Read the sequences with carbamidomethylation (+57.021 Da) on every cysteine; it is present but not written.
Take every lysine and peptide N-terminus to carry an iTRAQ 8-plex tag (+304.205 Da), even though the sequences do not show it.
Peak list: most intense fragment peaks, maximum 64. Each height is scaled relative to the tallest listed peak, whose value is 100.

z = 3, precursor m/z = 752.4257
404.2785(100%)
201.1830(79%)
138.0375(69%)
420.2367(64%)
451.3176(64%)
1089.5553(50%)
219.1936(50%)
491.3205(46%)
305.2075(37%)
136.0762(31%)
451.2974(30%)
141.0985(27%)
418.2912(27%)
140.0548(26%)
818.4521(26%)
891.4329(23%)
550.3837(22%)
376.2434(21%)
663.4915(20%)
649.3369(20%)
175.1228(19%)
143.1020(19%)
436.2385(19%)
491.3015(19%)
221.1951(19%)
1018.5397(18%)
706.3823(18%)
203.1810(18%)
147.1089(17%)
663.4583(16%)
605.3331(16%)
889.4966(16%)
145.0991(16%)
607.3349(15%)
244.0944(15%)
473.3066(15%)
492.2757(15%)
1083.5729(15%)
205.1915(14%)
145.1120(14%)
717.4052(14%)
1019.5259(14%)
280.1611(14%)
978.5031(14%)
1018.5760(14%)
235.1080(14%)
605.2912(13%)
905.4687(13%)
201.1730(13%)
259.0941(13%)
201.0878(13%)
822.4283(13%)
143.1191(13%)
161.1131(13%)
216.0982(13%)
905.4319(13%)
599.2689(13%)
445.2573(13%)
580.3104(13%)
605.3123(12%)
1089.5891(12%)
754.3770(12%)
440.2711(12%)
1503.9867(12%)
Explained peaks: 404.2785: b1, 451.3176: y1, 473.3066: b2-H2O, 491.3205: b2, 550.3837: y2, 599.2689: internal PETAEA, 663.4583: y3, 717.4052: b4, 818.4521: b5, 889.4966: b6, 1018.5397: b7, 1089.5891: b8
Match: VSPETAEAIDQFLVK 99%
Bonds covered: 10 of 14
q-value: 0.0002
Taxon: Arachis hypogaea
Neutral mass: 2254.255 Da
Residues the ladder does not order: P3-E4, I9-F12

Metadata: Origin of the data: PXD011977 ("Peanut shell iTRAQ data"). Sample species: Arachis hypogaea. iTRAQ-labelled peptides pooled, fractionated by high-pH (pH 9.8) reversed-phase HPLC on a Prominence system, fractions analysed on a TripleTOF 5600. Sample conditions: run type: fraction series; material: shell; extract: high-pH reversed-phase peptide fraction; itraq channels: mixed treatment conditions. Protein cleavage by trypsin. Spectra were acquired on TripleTOF 5600.